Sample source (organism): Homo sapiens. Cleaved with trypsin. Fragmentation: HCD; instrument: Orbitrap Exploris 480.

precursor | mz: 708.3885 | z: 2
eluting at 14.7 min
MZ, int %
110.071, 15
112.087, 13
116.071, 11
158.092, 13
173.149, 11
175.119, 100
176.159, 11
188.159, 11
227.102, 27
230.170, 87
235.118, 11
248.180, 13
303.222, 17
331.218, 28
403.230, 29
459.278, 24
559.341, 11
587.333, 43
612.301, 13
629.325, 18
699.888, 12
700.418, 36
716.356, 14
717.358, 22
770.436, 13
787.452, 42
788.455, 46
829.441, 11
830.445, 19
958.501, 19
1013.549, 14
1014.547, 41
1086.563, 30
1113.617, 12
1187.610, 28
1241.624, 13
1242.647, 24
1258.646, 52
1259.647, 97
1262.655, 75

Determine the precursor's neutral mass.
1414.762 Da, calculated as (m/z − 1.00728) × 2.

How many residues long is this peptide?
A total of 10 residues.

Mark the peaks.
y1 +R (175.119), y3 +VE (403.230), y5 +PE (629.325), y6 +S (716.356), y7 +L (829.441), b1 +[TMT6plex]-T (331.218), b2 +Q (459.278), b3 +Q (587.333), b4 +L (700.418), b5 +S (787.452), b7 +PE (1013.549), y1-NH3 (158.092), y5-NH3 (612.301), a1 (303.222), a3 (559.341), imm. R-NH3 (112.087), intact tag (230.170)

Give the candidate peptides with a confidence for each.
[TMT6plex]-TQQLSPEVER
Conf.: 0.99
Alternatives: nothing close

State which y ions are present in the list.
y1, y3, y5, y6 and y7.

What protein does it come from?
C3 and PZP-like alpha-2-macroglobulin domain-containing protein 8 (CPAMD8, Q8IZJ3), residues 1165 to 1174.

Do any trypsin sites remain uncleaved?
Zero missed sites.

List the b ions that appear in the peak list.
b1, b2, b3, b4, b5 and b7.